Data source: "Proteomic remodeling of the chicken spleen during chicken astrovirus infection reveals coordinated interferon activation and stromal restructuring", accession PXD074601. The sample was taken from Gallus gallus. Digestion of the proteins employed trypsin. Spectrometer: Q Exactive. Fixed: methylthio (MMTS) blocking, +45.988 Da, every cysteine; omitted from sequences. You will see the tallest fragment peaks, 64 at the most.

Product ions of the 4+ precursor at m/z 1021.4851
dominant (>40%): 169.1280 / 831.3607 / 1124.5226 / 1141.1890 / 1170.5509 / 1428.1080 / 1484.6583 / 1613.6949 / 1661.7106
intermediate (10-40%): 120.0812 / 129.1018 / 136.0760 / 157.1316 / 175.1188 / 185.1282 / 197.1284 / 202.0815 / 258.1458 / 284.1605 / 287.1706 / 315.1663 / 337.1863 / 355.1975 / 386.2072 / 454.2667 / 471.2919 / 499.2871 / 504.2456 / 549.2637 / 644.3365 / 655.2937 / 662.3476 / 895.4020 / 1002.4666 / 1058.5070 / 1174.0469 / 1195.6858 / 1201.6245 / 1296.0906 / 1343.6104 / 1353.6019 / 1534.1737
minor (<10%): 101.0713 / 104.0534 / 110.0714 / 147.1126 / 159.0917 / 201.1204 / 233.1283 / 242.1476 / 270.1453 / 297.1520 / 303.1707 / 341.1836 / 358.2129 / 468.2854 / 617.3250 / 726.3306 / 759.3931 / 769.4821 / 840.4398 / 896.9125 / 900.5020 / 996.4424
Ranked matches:
1. ALSGGLYPVSAVLCDDEVMLTIKPGEHGSTYGGNPLACR (0.90)
Modifications: only the fixed ones; Formula: C175H280N46O56S5; Precursor mass error: +0.8 ppm; Bonds covered: 17 of 38; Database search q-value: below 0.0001; Protein's organism: Gallus gallus
Assignments: 104.05 (Imm-M), 110.07 (Imm-H), 136.08 (Imm-Y), 157.13 (a2), 175.12 (y1), 185.13 (b2), 197.13 (internal PV), 201.12 (internal LS), 202.08 (internal SGG), 258.15 (internal LSG), 284.16 (internal PVS), 315.17 (internal LSGG), 355.20 (internal PVSA), 386.21 (b5), 454.27 (internal PVSAV), 471.29 (a6), 499.29 (b6), 644.34 (b7-H2O), 662.35 (b7), 759.39 (b8), 831.36 (y16^2), 895.40 (y17^2), 996.44 (y9), 1002.47 (y19^2), 1124.52 (y21^2), 1141.19 (y32^3), 1174.05 (y22^2), 1296.09 (y24^2), 1353.60 (y25^2), 1428.11 (y26^2), 1484.66 (y27^2), 1534.17 (y28^2), 1661.71 (y16)